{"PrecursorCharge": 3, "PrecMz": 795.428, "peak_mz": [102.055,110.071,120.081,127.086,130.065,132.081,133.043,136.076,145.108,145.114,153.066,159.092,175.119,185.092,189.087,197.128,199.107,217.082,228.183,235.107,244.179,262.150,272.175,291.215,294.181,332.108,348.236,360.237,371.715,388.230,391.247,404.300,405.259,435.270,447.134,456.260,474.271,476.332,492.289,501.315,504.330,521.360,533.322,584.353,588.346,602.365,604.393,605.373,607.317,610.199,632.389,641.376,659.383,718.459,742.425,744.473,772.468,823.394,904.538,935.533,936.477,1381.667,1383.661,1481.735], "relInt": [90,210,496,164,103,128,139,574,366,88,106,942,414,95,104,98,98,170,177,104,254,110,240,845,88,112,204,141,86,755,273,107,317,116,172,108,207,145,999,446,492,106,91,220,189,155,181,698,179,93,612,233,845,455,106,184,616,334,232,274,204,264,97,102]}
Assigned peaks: 291.215 y1, 405.259 y2, 492.289 y3, 605.373 y4, 718.459 y5, 904.538 y6, 388.230 b3, 501.315 b4, 602.365 b5, 659.383 b6, 772.468 b7, 935.533 b8, 1381.667 b12, 588.346 y4-NH3, 294.181 y4-H2O(2+), 584.353 b5-H2O, 641.376 b6-H2O, 360.237 a3, 744.473 a7, 189.087 internal-SE-CO, 217.082 internal-SE, 332.108 internal-SED, 447.134 internal-SEDD, 102.055 imm. E, 136.076 imm. Y, 159.092 imm. W, 145.108 cleaved tag
Putative peptide: (+144.10)-GSVITGIYSEDDVWILSNK(+144.10) (almost certain)
Mods: an iTRAQ 4-plex tag on the N-terminus and an iTRAQ 4-plex tag on K19
Calculated monoisotopic mass: 2383.2515 Da
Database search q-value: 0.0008
Order taken from the database: G1-V3, S9-D12

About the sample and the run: Sample: Mus musculus. Recorded for this sample: material: sperm; itraq mix: Cmtm4 knockout and wild type. Proteins were subjected to digestion with trypsin. The instrument was Q Exactive.